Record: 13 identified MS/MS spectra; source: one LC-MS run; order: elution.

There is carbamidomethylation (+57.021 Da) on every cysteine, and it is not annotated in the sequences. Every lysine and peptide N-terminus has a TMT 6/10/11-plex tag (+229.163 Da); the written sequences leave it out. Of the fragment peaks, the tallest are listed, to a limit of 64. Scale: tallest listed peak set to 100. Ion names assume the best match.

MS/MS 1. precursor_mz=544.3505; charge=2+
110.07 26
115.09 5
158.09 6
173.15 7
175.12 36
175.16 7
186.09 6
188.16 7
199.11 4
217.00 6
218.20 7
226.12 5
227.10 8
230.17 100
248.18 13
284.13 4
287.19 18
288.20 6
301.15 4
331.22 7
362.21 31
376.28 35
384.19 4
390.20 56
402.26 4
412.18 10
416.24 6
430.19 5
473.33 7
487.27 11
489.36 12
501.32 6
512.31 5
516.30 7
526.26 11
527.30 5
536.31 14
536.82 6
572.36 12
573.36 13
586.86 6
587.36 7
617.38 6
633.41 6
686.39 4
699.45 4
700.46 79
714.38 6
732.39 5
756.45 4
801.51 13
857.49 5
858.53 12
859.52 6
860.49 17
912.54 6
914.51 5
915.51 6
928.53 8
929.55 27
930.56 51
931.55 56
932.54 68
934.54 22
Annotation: 376.28 = y1 +K, 489.36 = y2 +L, 633.41 = y4 +GS, 801.51 = y6 +PA, 287.19 = b1 +G, 512.31 = b4 +PAG, 230.17 = tag ion
Interpretation: GPAGSLK
Certainty: high, 90%
Close rivals: none close

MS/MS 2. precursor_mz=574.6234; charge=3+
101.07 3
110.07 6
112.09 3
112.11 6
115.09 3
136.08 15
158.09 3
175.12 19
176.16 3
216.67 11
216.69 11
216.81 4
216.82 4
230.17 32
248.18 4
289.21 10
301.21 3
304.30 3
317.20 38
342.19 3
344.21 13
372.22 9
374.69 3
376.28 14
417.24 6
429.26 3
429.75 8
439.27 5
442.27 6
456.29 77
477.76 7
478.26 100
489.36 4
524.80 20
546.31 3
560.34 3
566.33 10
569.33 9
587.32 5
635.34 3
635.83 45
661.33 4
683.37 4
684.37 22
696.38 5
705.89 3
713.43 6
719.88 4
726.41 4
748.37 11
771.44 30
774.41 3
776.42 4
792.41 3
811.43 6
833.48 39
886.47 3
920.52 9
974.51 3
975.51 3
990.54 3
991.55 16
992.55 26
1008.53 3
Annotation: 175.12 = y1 +R, 748.37 = y6, 374.69 = y6^2, 344.21 = b1 +N, 569.33 = b3 +PQ, 683.37 = b4 +N, 811.43 = b5 +Q, 974.51 = b6 +Y, 158.09 = y1-NH3, 684.37 = y6-CH4SO, 101.07 = imm. Q, 112.09 = imm. R-NH3, 136.08 = imm. Y, 230.17 = tag ion, 975.51 = b6 13C
Interpretation: NPQNQYPSELM[+15.9949]R
Certainty: high, 90%
Close rivals: none close

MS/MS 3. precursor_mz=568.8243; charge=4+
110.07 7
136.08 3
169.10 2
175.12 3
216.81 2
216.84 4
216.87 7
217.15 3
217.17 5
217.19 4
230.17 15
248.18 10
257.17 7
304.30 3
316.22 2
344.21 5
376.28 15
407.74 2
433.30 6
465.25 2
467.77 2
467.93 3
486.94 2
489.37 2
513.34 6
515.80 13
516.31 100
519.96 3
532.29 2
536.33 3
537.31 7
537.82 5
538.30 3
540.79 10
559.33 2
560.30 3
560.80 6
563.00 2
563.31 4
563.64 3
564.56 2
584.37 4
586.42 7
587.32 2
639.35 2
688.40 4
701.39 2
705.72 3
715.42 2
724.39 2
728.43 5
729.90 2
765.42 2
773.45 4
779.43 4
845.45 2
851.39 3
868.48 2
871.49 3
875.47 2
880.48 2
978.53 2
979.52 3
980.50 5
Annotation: 376.28 = y1 +K, 513.34 = y2 +H, 257.17 = y2^2, 584.37 = y3 +A, 715.42 = y4 +M, 871.49 = y6 +GV, 407.74 = b5^2, 465.25 = b6^2 +D, 701.39 = b8^2 +KD, 467.93 = b8^3, 729.90 = b9^2 +G, 486.94 = b9^3, 779.43 = b10^2 +V, 519.96 = b10^3, 563.64 = b11^3 +M, 880.48 = b12^2 +A, 587.32 = b12^3, 564.56 = p-NH3^4, 110.07 = imm. H, 230.17 = tag ion
Interpretation: RLAEDDKDGVMAHK
Certainty: very high, 99%
Close rivals: none close

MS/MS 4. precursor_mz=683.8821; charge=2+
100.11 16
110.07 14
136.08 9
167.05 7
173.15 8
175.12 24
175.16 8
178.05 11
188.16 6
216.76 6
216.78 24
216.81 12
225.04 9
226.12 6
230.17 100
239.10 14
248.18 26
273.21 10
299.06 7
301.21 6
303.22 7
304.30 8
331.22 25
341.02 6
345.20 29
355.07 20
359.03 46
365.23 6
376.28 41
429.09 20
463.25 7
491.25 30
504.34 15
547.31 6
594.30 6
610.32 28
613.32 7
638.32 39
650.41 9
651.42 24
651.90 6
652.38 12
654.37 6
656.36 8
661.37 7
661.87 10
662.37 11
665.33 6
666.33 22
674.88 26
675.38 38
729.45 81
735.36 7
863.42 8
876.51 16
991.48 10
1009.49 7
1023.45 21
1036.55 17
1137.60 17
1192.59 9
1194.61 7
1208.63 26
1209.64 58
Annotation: 376.28 = y1 +K, 504.34 = y2 +Q, 729.45 = y4 +PQ, 365.23 = y4^2, 876.51 = y5 +F, 1036.55 = y6 +C, 331.22 = b1 +T, 491.25 = b2 +C, 638.32 = b3 +F, 735.36 = b4 +P, 863.42 = b5 +Q, 991.48 = b6 +Q, 303.22 = a1, 463.25 = a2, 610.32 = a3, 674.88 = p-H2O^2, 230.17 = tag ion, 675.38 = p-H2O^2 13C
Interpretation: TCFPQQK
Certainty: very high, 99%
Close rivals: none close

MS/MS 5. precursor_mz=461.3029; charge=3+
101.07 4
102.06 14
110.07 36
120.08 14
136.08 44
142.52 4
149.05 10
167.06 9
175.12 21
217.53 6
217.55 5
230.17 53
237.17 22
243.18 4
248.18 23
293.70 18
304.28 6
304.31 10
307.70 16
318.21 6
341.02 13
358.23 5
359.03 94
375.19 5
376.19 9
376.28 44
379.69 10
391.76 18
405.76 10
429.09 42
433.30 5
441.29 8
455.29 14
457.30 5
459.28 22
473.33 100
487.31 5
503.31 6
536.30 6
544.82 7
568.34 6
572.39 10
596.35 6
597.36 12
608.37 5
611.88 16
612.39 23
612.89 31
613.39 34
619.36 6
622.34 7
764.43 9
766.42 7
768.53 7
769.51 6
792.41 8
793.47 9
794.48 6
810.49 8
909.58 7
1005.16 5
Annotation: 376.28 = y1 +K, 473.33 = y2 +P, 237.17 = y2^2, 572.39 = y3 +V, 768.53 = y5 +PV, 243.18 = b2^2 +VR, 307.70 = b3^2 +E, 810.49 = b5 +PV, 405.76 = b5^2, 909.58 = b6 +V, 455.29 = b6^2, 597.36 = b3-NH3, 793.47 = b5-NH3, 102.06 = imm. E, 230.17 = tag ion
Interpretation: VREPVVPK
Certainty: very high, 99%
Close rivals: none close

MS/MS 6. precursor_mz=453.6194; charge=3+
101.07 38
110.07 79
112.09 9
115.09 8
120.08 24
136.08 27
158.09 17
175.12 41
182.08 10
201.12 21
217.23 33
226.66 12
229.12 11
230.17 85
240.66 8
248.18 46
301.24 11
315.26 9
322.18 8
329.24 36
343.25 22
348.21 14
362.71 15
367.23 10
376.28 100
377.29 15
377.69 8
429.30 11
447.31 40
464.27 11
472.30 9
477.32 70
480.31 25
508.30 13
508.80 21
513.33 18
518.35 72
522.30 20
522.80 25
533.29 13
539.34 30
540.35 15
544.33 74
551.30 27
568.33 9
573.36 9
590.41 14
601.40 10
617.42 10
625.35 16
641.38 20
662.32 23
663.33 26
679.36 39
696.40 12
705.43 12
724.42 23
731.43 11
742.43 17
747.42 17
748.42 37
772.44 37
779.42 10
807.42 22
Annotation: 376.28 = y1 +K, 447.31 = y2 +A, 518.35 = y3 +A, 617.42 = y4 +V, 329.24 = b1 +V, 513.33 = b3 +PS, 641.38 = b4 +Q, 742.43 = b5 +T, 429.30 = y2-H2O, 724.42 = b5-H2O, 301.24 = a1, 101.07 = imm. Q, 230.17 = tag ion
Interpretation: VPSQTVAAK
Certainty: very high, 99%
Close rivals: none close

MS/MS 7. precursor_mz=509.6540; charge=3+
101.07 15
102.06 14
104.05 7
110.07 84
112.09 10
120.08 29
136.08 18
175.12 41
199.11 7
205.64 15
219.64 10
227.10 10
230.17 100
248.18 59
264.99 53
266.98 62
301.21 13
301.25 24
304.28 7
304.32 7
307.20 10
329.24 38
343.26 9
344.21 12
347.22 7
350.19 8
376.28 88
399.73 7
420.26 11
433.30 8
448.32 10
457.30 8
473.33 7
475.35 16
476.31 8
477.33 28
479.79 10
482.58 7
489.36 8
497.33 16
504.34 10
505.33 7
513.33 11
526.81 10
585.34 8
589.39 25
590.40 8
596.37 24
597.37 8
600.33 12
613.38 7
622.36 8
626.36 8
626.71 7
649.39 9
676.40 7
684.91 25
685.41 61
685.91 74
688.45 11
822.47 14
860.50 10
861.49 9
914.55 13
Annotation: 376.28 = y1 +K, 475.35 = y2 +V, 589.39 = y3 +N, 688.45 = y4 +V, 914.55 = y6 +PE, 344.21 = b1 +N, 457.30 = b2 +L, 307.20 = b3^2 +R, 420.26 = b5^2 +PE, 526.81 = b7^2 +VN, 596.37 = b3-NH3, 347.22 = b4-NH3^2, 822.47 = b5-NH3, 102.06 = imm. E, 112.09 = imm. R-NH3, 230.17 = tag ion
Interpretation: NLRPEVNVK
Certainty: very high, 99%
Close rivals: none close

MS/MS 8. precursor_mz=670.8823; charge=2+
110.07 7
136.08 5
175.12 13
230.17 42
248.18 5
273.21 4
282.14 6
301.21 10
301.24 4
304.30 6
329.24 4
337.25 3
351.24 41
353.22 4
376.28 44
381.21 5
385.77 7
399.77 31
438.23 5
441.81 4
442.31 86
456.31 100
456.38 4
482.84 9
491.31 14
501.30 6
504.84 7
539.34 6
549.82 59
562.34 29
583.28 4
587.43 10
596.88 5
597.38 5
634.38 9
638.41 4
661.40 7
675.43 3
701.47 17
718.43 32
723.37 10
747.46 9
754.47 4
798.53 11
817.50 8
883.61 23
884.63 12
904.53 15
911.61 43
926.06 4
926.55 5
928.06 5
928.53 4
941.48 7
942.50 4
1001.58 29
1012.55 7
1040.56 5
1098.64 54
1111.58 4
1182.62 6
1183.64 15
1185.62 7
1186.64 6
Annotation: 175.12 = y1 +R, 941.48 = y7, 1040.56 = y8 +V, 301.21 = b1 +A, 634.38 = b4 +VYA, 747.46 = b5 +L, 273.21 = a1, 136.08 = imm. Y, 230.17 = tag ion
Interpretation: AVYALYQQR
Certainty: high, 90%
Close rivals: none close
Further peaks fit a co-eluting peptide: KNPLPPSVGVADK (3+), giving 376.28 = y1, 491.31 = y2, 562.34 = y3, 701.47 = b2, 718.43 = y5, 798.53 = b3, 817.50 = y6, 911.61 = b4, 1001.58 = y8, 1098.64 = y9

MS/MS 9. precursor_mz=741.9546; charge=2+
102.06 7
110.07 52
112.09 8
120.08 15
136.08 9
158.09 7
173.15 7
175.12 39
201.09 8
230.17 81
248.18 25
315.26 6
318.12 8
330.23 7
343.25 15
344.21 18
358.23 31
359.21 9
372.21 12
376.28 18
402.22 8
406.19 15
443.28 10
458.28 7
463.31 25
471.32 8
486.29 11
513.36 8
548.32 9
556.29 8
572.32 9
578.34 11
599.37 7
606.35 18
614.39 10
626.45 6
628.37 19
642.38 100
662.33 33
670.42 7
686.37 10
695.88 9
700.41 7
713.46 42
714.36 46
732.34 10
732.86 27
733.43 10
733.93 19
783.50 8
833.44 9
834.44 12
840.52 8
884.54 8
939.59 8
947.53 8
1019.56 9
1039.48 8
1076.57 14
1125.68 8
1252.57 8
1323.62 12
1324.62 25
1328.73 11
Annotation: 175.12 = y1 +R, 700.41 = y6, 884.54 = y8 +AL, 1125.68 = y10 +QL, 358.23 = b1 +Q, 486.29 = b2 +Q, 599.37 = b3 +L, 670.42 = b4 +A, 783.50 = b5 +L, 840.52 = b6 +G, 939.59 = b7 +V, 158.09 = y1-NH3, 330.23 = a1, 112.09 = imm. R-NH3, 230.17 = tag ion
Interpretation: QQLALGVLQQR
Certainty: very high, 99%
Close rivals: none close
Further peaks fit a co-eluting peptide: NVENFLEACR (2+), giving 406.19 = y3, 572.32 = b3, 686.37 = b4, 833.44 = b5

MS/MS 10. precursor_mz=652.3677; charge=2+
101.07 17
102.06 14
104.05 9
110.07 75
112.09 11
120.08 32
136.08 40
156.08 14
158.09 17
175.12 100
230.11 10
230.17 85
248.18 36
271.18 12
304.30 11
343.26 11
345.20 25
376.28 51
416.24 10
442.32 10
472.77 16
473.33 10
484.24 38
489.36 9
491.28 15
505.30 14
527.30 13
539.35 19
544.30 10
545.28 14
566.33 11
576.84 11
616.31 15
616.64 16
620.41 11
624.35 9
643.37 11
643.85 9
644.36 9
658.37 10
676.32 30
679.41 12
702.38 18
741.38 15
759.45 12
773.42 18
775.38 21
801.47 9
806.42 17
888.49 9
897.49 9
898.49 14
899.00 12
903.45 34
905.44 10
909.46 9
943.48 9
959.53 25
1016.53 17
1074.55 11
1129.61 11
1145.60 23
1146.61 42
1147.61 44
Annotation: 175.12 = y1 +R, 759.45 = y6, 888.49 = y7 +E, 959.53 = y8 +A, 345.20 = b1 +D, 416.24 = b2 +A, 545.28 = b3 +E, 676.32 = b4 +M, 775.38 = b5 +V, 903.45 = b6 +Q, 1016.53 = b7 +L, 1129.61 = b8 +L, 158.09 = y1-NH3, 271.18 = y2-NH3, 643.37 = p-H2O^2, 643.85 = p-NH3^2, 101.07 = imm. Q, 102.06 = imm. E, 104.05 = imm. M, 112.09 = imm. R-NH3, 230.17 = tag ion, 644.36 = p-NH3^2 13C
Interpretation: DAEMVQLLR
Certainty: very high, 99%
Close rivals: none close

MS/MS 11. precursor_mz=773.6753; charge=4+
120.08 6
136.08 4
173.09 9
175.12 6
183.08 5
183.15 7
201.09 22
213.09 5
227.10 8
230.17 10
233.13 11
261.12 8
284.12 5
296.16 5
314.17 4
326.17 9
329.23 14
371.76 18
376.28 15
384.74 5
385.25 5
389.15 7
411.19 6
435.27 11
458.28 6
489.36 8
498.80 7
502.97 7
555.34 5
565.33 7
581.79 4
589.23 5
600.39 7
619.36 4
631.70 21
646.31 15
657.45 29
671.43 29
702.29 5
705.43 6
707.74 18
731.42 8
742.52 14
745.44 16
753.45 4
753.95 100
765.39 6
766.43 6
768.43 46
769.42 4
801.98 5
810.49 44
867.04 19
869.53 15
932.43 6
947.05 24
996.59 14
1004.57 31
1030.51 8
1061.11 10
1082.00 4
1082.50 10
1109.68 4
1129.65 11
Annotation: 376.28 = y1 +K, 489.36 = y2 +L, 657.45 = y4 +PA, 329.23 = y4^2, 869.53 = y6 +PD, 435.27 = y6^2, 1129.65 = y8 +PY, 565.33 = y8^2, 600.39 = b4, 671.43 = b5 +A, 996.59 = b8 +PVE, 1109.68 = b9 +I, 769.42 = p-NH3^4, 284.12 = internal GPE, 296.16 = internal EIA-H2O, 314.17 = internal EIA, 326.17 = internal PVE, 136.08 = imm. Y, 230.17 = tag ion
Interpretation: SLVAAPVEIAECGPEPIPYPDPALK
Certainty: high, 90%
Close rivals: none close

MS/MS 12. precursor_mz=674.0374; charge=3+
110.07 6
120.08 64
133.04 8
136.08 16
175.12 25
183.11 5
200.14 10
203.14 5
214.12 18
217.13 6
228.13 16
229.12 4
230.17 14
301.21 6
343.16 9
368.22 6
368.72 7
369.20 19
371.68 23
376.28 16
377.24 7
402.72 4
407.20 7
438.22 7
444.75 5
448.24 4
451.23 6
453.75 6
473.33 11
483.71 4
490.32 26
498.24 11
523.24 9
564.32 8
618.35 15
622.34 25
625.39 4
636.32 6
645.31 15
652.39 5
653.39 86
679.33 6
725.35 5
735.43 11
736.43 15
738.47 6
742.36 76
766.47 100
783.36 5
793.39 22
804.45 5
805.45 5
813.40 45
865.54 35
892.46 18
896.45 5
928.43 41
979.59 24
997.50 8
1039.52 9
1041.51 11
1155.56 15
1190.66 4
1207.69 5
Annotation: 175.12 = y1 +R, 369.20 = y3 +GH, 498.24 = y4 +E, 645.31 = y5 +F, 742.36 = y6 +P, 371.68 = y6^2, 813.40 = y7 +A, 407.20 = y7^2, 928.43 = y8 +D, 1041.51 = y9 +L, 1155.56 = y10 +N, 377.24 = b1 +F, 490.32 = b2 +L, 653.39 = b3 +Y, 766.47 = b4 +I, 865.54 = b5 +V, 979.59 = b6 +N, 1207.69 = b8 +LD, 1190.66 = b8-NH3, 625.39 = a3, 738.47 = a4, 200.14 = internal NL-CO, 214.12 = internal VN, 228.13 = internal NL, 229.12 = internal LD, 343.16 = internal NLD, 110.07 = imm. H, 120.08 = imm. F, 136.08 = imm. Y, 230.17 = tag ion
Interpretation: FLYIVNLDAPFEGHR
Certainty: very high, 99%
Close rivals: none close

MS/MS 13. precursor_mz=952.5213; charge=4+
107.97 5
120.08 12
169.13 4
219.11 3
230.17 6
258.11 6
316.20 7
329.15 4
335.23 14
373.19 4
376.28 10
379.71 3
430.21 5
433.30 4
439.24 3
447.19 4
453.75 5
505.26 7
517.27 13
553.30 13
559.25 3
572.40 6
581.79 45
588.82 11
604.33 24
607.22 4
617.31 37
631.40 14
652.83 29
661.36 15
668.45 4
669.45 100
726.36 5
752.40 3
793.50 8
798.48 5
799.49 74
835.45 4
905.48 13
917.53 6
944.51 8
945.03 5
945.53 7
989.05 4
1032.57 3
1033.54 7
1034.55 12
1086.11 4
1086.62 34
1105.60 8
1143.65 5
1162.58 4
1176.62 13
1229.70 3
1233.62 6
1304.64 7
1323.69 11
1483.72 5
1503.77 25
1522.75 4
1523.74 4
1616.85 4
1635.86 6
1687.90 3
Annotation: 376.28 = y1 +K, 572.40 = y3 +PV, 669.45 = y4 +P, 335.23 = y4^2, 793.50 = y10^2, 945.03 = y13^2 +GMD, 1086.62 = y16^2 +PVS, 505.26 = b3 +GSM, 604.33 = b4 +V, 661.36 = b5 +G, 905.48 = b7 +PF, 1033.54 = b8 +Q, 1162.58 = b9 +E, 1233.62 = b10 +A, 1304.64 = b11 +A, 1522.75 = b13 +FA, 1635.86 = b14 +L, 1503.77 = b25-NH3^2, 219.11 = internal AF, 258.11 = internal QE, 329.15 = internal QEA, 373.19 = internal PFQ, 430.21 = internal GPFQ, 120.08 = imm. F, 230.17 = tag ion, 945.53 = y13^2 13C, 1523.74 = b13 13C
Interpretation: GSMVGPFQEAAFALPVSGMDKPVFTDPPVK
Certainty: very high, 99%
Close rivals: none close

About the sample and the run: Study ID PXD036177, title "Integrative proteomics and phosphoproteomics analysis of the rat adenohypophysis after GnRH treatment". Sample species: Rattus norvegicus. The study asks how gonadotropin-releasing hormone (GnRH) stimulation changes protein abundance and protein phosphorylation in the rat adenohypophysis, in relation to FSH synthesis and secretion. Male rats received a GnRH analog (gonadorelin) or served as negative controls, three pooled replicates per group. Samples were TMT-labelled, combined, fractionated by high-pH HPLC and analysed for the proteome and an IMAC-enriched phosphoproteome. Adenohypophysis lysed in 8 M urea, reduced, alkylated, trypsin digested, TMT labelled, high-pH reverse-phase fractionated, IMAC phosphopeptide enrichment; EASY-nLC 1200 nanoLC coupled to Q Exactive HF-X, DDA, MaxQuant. Experimental condition: material: adenohypophysis; multiplexed conditions: negative control and GnRH (gonadorelin) treated. The protease here was trypsin. Which fragmentation method? HCD.